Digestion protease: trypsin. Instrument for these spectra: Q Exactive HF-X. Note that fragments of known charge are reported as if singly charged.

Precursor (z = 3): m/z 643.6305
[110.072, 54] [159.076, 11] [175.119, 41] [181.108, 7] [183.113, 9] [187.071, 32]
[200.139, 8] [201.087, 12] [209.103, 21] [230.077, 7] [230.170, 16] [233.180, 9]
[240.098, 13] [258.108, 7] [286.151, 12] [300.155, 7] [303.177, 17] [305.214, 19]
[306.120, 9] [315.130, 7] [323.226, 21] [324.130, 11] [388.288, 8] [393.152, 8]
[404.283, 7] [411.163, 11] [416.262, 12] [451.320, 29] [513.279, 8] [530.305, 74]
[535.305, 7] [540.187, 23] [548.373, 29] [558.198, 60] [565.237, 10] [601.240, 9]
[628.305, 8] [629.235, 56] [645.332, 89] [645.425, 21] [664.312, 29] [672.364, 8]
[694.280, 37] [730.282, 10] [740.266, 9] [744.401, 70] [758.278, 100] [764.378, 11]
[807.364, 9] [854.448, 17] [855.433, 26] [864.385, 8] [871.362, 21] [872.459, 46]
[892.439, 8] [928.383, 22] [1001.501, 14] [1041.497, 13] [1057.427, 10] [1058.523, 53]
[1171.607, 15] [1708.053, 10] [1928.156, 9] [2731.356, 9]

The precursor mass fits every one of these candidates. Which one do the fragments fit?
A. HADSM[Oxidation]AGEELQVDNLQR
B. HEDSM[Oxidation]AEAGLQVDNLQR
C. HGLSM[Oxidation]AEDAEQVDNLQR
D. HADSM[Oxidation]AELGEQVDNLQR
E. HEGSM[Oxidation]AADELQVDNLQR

The answer is D. Count the b and y ions that match: 13 for A, 8 for B, 10 for C, 19 for D and 12 for E.

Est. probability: 0.99
Peak assignments:
110.072	immonium H
159.076	int(AD-28)
175.119	y1
181.108	a2
187.071	int(AD)
201.087	int(AE)
209.103	b2
230.077	int(DN)
240.098	int(EQ-18)
258.108	int(EQ)
286.151	y2-17
300.155	int(ELG)
303.177	y2
306.120	b3-18
315.130	int(GEQ)
324.130	b3
393.152	b4-18
411.163	b4
416.262	y3
513.279	y4-17
530.305	y4
540.187	b5-18
558.198	b5
565.237	b6-64
601.240	a6
628.305	y5-17
629.235	b6
645.332	y5
694.280	b7-64
730.282	a7
740.266	b7-18
744.401	y6
758.278	b7
807.364	b8-64
854.448	y7-18
855.433	y7-17
864.385	b9-64
871.362	b8
872.459	y7
928.383	b9
1001.501	y8
1041.497	y9-17
1057.427	b10
1058.523	y9
1171.607	y10